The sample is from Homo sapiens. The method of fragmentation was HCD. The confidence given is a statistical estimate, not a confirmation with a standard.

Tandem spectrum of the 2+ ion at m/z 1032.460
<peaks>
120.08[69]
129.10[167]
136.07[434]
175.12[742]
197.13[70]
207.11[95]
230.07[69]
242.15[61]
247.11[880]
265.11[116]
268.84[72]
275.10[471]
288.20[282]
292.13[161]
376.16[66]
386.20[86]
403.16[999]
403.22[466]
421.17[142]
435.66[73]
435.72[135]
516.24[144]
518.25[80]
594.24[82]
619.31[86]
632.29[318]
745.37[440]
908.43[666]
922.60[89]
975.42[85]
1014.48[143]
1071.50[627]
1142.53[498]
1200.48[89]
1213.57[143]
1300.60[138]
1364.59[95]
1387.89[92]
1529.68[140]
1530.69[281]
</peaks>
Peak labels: 175.12 [y1 +R], 403.22 [y3 +LD], 518.25 [y4 +D], 632.29 [y5 +N], 745.37 [y6 +L], 908.43 [y7 +Y], 1071.50 [y8 +Y], 1142.53 [y9 +A], 1213.57 [y10 +A], 1300.60 [y11 +S], 1529.68 [y13 +ND], 421.17 [b3 +EYQ], 386.20 [y3-17], 275.10 [b2-18], 403.16 [b3-18], 516.24 [b4-18], 265.11 [a2], 230.07 [internal ND], 242.15 [internal QL], 292.13 [internal YQ], 136.07 [imm. Y], 1530.69 [y13 M+1]
Candidate: EYQLNDSAAYYLNDLDR as its M+1 isotope
Confidence: probable, 90%
Mods: none | Formula: C90H131N23O33 | Calculated monoisotopic mass: 2061.9280 Da | Explained intensity: 73% | Stretches of unproven order: E1-Q3, N5-D6, L15-D16